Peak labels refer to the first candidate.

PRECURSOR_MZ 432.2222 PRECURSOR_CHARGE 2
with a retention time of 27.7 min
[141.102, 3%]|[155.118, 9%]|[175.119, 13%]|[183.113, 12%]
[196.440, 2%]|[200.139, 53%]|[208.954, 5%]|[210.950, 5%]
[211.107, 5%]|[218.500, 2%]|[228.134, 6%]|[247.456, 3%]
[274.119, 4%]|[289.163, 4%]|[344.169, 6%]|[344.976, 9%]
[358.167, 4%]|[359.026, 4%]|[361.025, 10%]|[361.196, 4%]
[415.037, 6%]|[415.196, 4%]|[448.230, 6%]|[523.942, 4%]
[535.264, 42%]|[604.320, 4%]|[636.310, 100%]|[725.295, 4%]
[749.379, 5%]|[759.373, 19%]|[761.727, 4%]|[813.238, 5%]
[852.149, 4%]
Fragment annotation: 175.119 [y1]; 200.139 [a2]; 211.107 [b2-NH3]; 228.134 [b2]; 274.119 [int SW]; 344.169 [y2-NH3]; 361.196 [y2]; 448.230 [y3]; 535.264 [y4]; 636.310 [y5]
Proposed peptide: NLTSSWR, 0.99
Formula: C37H58N12O12; Calculated monoisotopic mass: 862.4297 Da; Bonds covered: 5 of 6; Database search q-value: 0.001

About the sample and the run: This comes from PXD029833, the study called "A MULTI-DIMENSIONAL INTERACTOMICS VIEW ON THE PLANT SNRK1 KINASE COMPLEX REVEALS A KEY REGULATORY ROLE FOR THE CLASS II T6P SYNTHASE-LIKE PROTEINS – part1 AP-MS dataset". Organism(s): Arabidopsis thaliana. Proteins were subjected to digestion with trypsin.